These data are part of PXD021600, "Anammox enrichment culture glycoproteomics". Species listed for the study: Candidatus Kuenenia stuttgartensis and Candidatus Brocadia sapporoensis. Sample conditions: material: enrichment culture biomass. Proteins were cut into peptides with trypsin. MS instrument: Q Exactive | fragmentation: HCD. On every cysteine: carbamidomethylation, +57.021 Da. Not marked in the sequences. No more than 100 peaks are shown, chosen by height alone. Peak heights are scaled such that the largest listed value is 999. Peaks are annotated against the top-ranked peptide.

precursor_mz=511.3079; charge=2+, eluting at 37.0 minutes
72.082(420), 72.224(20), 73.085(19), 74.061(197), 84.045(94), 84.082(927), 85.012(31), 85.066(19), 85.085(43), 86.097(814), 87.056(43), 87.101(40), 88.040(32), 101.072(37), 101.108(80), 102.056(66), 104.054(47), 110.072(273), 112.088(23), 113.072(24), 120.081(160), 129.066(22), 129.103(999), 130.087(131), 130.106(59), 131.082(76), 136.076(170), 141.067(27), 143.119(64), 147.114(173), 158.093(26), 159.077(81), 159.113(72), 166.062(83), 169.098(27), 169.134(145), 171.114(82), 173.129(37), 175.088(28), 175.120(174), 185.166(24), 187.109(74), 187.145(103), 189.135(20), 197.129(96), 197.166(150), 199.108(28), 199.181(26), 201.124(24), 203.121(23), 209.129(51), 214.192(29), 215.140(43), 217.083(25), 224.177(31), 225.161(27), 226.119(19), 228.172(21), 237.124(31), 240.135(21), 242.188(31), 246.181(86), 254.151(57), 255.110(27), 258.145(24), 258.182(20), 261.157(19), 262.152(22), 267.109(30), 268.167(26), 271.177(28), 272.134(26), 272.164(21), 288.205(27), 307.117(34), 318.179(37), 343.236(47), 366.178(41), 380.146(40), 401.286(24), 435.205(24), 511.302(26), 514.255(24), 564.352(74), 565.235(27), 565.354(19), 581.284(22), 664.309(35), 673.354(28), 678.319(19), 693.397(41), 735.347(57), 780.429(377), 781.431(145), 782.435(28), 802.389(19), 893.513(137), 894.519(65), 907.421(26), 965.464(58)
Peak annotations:
- immonium E-H2O, 84.045
- immonium K-NH3, 84.082
- immonium K-NH3+i, 85.085
- immonium L/I, 86.097
- immonium L/I+i, 87.101
- a1, 101.108
- immonium E, 102.056
- immonium R-NH3, 112.088
- immonium Y, 136.076
- y1-NH3, 158.093
- y1, 175.120
- a2, 214.192
- b2-H2O, 224.177
- b2-NH3, 225.161
- b2, 242.188
- y2-NH3, 271.177
- y2, 288.205
- int(SEY), 380.146
- y3, 401.286
- y4, 564.352
- y4+i, 565.354
- y5, 693.397
- y6, 780.429
- y6+i, 781.431
- y6+2i, 782.435
- y7, 893.513
- y7+i, 894.519
Assignment: KISEYILR (99%)
Calculated mass: 1020.5968 Da
Precursor mass error: +4.4 ppm
Bonds covered: 7 of 7
Order not fixed by the main ion series: none